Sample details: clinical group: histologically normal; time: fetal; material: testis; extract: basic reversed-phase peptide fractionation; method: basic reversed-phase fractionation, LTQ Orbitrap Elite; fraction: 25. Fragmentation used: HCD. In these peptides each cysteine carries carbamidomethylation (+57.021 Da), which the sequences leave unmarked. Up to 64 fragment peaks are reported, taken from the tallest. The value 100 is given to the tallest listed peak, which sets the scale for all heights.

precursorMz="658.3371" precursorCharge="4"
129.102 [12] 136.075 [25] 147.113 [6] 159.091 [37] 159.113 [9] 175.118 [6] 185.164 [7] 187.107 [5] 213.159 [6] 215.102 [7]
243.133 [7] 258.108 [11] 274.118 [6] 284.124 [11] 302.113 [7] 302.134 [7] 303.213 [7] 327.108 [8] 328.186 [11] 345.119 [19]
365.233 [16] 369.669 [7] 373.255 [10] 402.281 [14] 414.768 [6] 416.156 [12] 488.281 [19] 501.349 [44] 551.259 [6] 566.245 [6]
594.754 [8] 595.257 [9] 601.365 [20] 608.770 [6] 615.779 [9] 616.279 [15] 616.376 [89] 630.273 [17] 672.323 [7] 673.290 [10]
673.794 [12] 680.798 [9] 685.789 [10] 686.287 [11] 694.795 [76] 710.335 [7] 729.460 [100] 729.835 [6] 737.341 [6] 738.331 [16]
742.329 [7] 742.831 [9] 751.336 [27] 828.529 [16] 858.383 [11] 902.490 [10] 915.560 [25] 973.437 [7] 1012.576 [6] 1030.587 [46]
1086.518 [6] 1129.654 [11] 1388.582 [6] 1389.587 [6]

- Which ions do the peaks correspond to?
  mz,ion
729.460,y6
616.376,y5
694.795,b12^2
1030.587,y9
501.349,y4
159.091,imm(W)
751.336,b13^2
136.075,imm(Y)
915.560,y8
345.119,b2
630.273,b11^2
365.233,y6^2
738.331,b6
828.529,y7
402.281,y3
129.102,y1-18
416.156,b3
858.383,b15^2
328.186,internal LVD
284.124,internal VDS-18
1129.654,y10
258.108,internal EGA
686.287,b12-17^2
685.789,b12-18^2
742.831,b13-18^2 M+1
595.257,b10^2 M+1
159.113,internal SV-28
327.108,b2-18
594.754,b10^2
742.329,b13-18^2
369.669,b6^2
185.164,internal LV-28
243.133,internal EL
303.213,y2
215.102,internal VD
672.323,b18^3
302.134,internal VDS
710.335,a6
1389.587,b12 M+1
566.245,b9^2
1388.582,b12
147.113,y1
1012.576,y9-18
414.768,y7^2
213.159,internal LV
187.107,internal SV

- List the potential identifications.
  [+43.0058]-N[+0.9840]WAKGHYTEGAELVDSVLDVVRK
Assignment confidence: very strong

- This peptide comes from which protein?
  Tubulin beta-3 chain (TUBB3, Q13509), residues 100 to 122 (not unique: other genes encoding it, 4).

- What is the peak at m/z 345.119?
  The identity of the m/z 345.119 peak is b2: the first 2 residues (NW), charge 1+.

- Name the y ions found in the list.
  y1, y2, y3, y4, y5, y6, y7, y8, y9 and y10.

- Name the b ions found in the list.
  b2, b3, b6, b9, b10, b11, b12, b13, b15 and b18.